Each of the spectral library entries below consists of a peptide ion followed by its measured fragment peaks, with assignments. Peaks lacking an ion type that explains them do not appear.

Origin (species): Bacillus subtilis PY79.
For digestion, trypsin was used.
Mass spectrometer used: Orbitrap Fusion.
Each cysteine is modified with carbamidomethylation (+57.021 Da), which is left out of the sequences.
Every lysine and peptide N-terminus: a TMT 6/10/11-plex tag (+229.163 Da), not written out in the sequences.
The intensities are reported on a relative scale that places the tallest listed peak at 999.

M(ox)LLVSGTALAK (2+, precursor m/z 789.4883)
<peaks>
> 230.171 / 999 <whole tag>
> 376.277 / 475 <y1>
> 377.207 / 176 <b1>
> 426.293 / 501 <b2-CH4SO>
> 447.315 / 374 <y2>
> 490.292 / 132 <b2>
> 539.378 / 720 <b3-CH4SO>
> 560.399 / 227 <y3>
> 603.376 / 165 <b3>
> 631.437 / 232 <y4>
> 638.447 / 434 <b4-CH4SO>
> 702.445 / 90 <b4>
> 725.479 / 196 <b5-CH4SO>
> 732.485 / 116 <y5>
> 782.498 / 102 <b6-CH4SO>
> 876.538 / 652 <y7>
> 883.549 / 191 <b7-CH4SO>
> 954.585 / 247 <b8-CH4SO>
> 975.607 / 397 <y8>
> 1067.670 / 201 <b9-CH4SO>
> 1088.691 / 203 <y9>
> 1138.707 / 145 <b10-CH4SO>
> 1201.775 / 192 <y10>
</peaks>
Confidence: very strong

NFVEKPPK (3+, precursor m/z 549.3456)
<peaks>
> 230.171 / 229 <whole tag>
> 316.219 / 18 <a1>
> 344.214 / 65 <b1>
> 376.277 / 118 <y1>
> 463.288 / 34 <a2>
> 473.330 / 93 <y2>
> 491.283 / 74 <b2>
> 570.383 / 281 <y3>
> 590.352 / 55 <b3>
> 691.400 / 18 <a4>
> 719.395 / 92 <b4>
> 927.641 / 88 <y4>
> 1048.658 / 65 <a5>
> 1056.683 / 54 <y5>
> 1076.652 / 143 <b5>
> 1155.744 / 53 <y6>
> 1173.708 / 20 <b6>
> 1302.822 / 64 <y7>
> 1646.028 / 999 <p>
</peaks>
Confidence: very strong

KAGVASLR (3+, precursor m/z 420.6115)
<peaks>
> 158.093 / 136 <y1-NH3>
> 175.119 / 487 <y1>
> 230.171 / 611 <whole tag>
> 271.177 / 80 <y2-NH3>
> 446.273 / 91 <y4>
> 559.434 / 212 <a1>
> 587.429 / 105 <b1>
> 602.364 / 128 <y6>
> 673.401 / 270 <y7>
> 715.488 / 346 <b3>
> 814.557 / 553 <b4>
> 857.599 / 269 <a5>
> 885.597 / 748 <b5>
> 944.631 / 320 <a6>
> 954.618 / 244 <b6-H2O>
> 972.626 / 453 <b6>
> 1259.822 / 999 <p>
</peaks>
Confidence: very strong

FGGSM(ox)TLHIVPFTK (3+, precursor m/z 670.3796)
<peaks>
> 110.072 / 547 <immonium H>
> 223.156 / 73 <int LH-CO>
> 230.171 / 289 <whole tag>
> 251.151 / 51 <int LH>
> 376.277 / 206 <y1>
> 477.325 / 193 <y2>
> 578.317 / 76 <b4>
> 624.394 / 124 <y3>
> 661.354 / 55 <b5-CH4SO>
> 707.341 / 85 <b5-H2O>
> 721.448 / 999 <y4>
> 725.353 / 100 <b5>
> 762.401 / 210 <b6-CH4SO>
> 798.405 / 44 <a6>
> 808.389 / 191 <b6-H2O>
> 820.516 / 285 <y5>
> 826.401 / 392 <b6>
> 875.486 / 377 <b7-CH4SO>
> 911.489 / 108 <a7>
> 921.475 / 39 <b7-H2O>
> 933.601 / 55 <y6>
> 939.484 / 470 <b7>
> 1012.543 / 196 <b8-CH4SO>
> 1048.549 / 254 <a8>
> 1076.542 / 276 <b8>
</peaks>
Confidence: very strong